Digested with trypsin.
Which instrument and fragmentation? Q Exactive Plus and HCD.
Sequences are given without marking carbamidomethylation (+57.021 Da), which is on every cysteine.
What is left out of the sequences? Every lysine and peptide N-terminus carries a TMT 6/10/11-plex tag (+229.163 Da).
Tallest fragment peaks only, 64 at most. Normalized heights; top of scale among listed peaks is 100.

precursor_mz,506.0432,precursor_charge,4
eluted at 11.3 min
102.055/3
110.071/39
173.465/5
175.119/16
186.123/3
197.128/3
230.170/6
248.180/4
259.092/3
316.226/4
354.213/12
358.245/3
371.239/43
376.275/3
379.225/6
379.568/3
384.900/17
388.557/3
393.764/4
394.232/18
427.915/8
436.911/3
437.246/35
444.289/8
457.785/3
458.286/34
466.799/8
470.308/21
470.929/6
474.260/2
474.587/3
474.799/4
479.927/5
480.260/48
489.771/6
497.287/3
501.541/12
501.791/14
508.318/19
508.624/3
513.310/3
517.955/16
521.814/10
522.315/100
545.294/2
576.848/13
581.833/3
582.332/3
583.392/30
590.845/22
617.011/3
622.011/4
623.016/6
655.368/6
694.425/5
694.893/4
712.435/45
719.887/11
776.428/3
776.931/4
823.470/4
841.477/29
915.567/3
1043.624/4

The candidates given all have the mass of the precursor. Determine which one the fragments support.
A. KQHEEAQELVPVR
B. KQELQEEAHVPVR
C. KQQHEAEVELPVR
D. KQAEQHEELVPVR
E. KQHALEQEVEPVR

Option D, KQAEQHEELVPVR. Tally of matched b and y ions: 13 for A, 7 for B, 10 for C, 22 for D and 4 for E.

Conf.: 99%
Ion assignments:
* 102.055 = immonium E
* 110.071 = immonium H
* 175.119 = y1
* 186.123 = y3++
* 197.128 = VP internal
* 230.170 = intact tag
* 259.092 = EE internal
* 354.213 = y3-NH3
* 358.245 = b2++
* 371.239 = y3
* 393.764 = b3++
* 394.232 = b6+++
* 437.246 = b7+++
* 458.286 = b4++
* 470.308 = y4
* 480.260 = b8+++
* 489.771 = y8++
* 501.541 = prec-H2O++++
* 501.791 = prec-NH3++++
* 513.310 = b5-H2O++
* 517.955 = b9+++
* 522.315 = b5++
* 581.833 = b6-H2O++
* 582.332 = b6-NH3++
* 583.392 = y5
* 590.845 = b6++
* 655.368 = b7++
* 694.425 = y6-H2O
* 712.435 = y6
* 719.887 = b8++
* 776.428 = b9++
* 776.931 = b9++ iso1
* 823.470 = y7-H2O
* 841.477 = y7
* 915.567 = b4
* 1043.624 = b5